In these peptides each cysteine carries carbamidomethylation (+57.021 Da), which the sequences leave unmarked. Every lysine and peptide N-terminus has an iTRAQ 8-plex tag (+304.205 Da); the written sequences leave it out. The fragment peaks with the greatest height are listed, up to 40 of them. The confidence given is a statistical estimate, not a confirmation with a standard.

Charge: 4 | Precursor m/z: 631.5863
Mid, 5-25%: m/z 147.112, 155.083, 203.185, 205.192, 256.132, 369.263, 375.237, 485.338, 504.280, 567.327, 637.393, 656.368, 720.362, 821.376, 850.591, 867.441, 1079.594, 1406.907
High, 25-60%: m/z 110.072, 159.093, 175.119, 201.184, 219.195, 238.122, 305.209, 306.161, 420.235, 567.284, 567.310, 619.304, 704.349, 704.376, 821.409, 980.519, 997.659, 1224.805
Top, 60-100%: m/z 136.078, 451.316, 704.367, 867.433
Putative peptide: DFHYIVFGAPGTYNWK (0.99)
Modifications: only the fixed ones; Molecular formula: C108[13C]14H171N27[15N]2O29; Calculated mass: 2522.3208 Da; Mass error: -1.9 ppm; Intensity explained: 46%; Backbone bonds with an ion: 8 of 15; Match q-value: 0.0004; Source protein: Integrin subunit alpha 6 (ITGA6, A0ABI7ZUC6); Residues: 199-214; Organism: Felis catus; Measured neutral mass: 2522.316 Da; Order taken from the database: F7-N14
Annotated peaks:
110.072 imm(H)
136.078 imm(Y)
155.083 internal PG
159.093 imm(W)
256.132 internal PGT
420.235 b1
451.316 y1
567.310 b2
637.393 y2
704.367 b3
867.433 b4
980.519 b5
1079.594 b6

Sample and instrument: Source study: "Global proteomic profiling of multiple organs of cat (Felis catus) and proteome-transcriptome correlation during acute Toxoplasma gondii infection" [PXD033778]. The origin of the sample is Felis catus. Sample conditions: time: 7 days post-infection. Proteolysis: trypsin. Instrument for these spectra: TripleTOF 5600.